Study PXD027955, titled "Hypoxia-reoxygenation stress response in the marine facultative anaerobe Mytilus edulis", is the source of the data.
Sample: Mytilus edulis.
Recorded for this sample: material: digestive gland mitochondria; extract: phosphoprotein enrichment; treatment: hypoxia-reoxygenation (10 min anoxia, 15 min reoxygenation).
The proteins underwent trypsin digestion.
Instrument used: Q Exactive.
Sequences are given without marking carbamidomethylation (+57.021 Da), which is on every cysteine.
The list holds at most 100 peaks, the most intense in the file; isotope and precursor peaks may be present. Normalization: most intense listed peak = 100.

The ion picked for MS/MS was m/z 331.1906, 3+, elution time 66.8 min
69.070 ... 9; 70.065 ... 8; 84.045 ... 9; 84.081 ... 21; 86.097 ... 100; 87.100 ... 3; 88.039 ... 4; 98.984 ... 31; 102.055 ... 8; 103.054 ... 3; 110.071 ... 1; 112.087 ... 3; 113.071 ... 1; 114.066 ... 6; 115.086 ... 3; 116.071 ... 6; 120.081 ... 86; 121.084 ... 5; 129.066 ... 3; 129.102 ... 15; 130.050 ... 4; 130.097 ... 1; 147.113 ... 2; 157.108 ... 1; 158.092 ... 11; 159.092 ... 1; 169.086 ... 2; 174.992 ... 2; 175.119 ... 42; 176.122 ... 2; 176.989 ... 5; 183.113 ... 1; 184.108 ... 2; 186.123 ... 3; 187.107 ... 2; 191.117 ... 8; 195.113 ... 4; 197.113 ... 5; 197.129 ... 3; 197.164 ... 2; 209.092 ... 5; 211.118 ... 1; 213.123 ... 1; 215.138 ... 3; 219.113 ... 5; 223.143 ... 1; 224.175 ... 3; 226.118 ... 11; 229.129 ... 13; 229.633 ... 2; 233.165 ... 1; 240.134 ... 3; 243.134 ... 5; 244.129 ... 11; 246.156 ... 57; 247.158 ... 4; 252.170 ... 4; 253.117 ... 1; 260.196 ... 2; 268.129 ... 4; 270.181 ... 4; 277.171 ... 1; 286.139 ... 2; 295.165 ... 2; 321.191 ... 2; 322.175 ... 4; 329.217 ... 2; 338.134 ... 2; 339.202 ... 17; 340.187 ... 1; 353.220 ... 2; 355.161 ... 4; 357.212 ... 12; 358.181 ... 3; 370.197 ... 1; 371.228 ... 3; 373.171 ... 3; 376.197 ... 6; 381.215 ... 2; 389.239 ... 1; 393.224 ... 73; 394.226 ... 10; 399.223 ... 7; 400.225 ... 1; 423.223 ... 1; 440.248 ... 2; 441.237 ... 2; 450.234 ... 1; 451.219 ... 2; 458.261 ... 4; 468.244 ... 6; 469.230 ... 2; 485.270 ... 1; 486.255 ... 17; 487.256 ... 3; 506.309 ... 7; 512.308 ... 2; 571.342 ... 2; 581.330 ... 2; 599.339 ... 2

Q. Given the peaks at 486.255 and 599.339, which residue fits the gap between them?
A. A residue mass of 113.084, that of leucine or isoleucine (L/I), matches the observed gap of 113.084.

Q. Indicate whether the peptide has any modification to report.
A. Negative.

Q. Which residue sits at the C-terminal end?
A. That is arginine (R).

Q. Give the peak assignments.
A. 175.119 y(1) +R | 246.156 y(2) +A | 393.224 y(3) +F | 197.113 y(3)(2+) | 506.309 y(4) +I | 244.129 b(2) +DK | 357.212 b(3) +L | 486.255 b(4) +E | 599.339 b(5) +I | 157.108 y(1)-H2O | 158.092 y(1)-NH3 | 229.129 y(2)-NH3 | 376.197 y(3)-NH3 | 226.118 b(2)-H2O | 339.202 b(3)-H2O | 340.187 b(3)-NH3 | 468.244 b(4)-H2O | 469.230 b(4)-NH3 | 581.330 b(5)-H2O | 88.039 a(1) | 329.217 a(3) | 458.261 a(4) | 571.342 a(5) | 191.117 internal FA-CO | 215.138 internal LE-CO | 219.113 internal FA | 243.134 internal LE | 353.220 internal KLE-H2O | 371.228 internal KLE | 84.045 immonium E-H2O | 84.081 immonium K-NH3 | 86.097 immonium L/I | 102.055 immonium E | 112.087 immonium R-NH3 | 120.081 immonium F | 87.100 immonium L/I iso1 | 121.084 immonium F iso1 | 176.122 y(1) iso1 | 247.158 y(2) iso1 | 394.226 y(3) iso1 | 487.256 b(4) iso1

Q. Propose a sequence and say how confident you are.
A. {"DKLEIFAR": "almost certain"}

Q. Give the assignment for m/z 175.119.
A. The ion at m/z 175.119 is y(1), corresponding to the last residue (R), charge 1+.

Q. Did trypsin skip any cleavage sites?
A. No cut occurred after K2, so the count is 1.

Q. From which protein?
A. UspA domain-containing protein (MEDL_14595, A0A8S3QZ01), residues 87 to 94.